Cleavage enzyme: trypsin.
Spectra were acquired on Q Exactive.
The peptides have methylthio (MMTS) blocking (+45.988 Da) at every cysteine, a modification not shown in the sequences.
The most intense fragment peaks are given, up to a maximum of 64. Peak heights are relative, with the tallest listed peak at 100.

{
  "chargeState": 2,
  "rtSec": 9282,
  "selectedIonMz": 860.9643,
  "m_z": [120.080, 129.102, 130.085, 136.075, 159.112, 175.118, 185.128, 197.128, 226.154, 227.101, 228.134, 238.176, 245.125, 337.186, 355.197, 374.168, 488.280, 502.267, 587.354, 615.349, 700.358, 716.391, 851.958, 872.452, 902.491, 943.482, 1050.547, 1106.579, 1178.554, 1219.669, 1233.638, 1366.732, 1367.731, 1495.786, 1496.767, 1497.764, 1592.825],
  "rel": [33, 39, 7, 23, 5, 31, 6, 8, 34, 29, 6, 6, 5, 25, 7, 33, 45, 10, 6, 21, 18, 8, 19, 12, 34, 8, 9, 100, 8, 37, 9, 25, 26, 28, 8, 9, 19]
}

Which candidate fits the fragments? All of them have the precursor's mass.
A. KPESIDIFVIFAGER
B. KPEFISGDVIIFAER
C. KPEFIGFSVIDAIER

Answer: C (KPEFIGFSVIDAIER). Counting the matched b and y ions gives 6 for A, 10 for B and 14 for C.

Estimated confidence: firm, 99%
Labelled peaks: 120.08 is imm. F, 175.12 is y(1), 185.13 is int. AI, 226.15 is b(2), 227.10 is int. PE, 337.19 is b(3)-H2O, 355.20 is b(3), 374.17 is int. PEF, 488.28 is y(4), 502.27 is b(4), 587.35 is a(5), 615.35 is b(5), 716.39 is y(6), 851.96 is parent-H2O 2+, 902.49 is y(8), 1106.58 is y(10), 1219.67 is y(11), 1233.64 is b(11), 1366.73 is y(12), 1367.73 is y(12) isotope, 1495.79 is y(13), 1592.83 is y(14)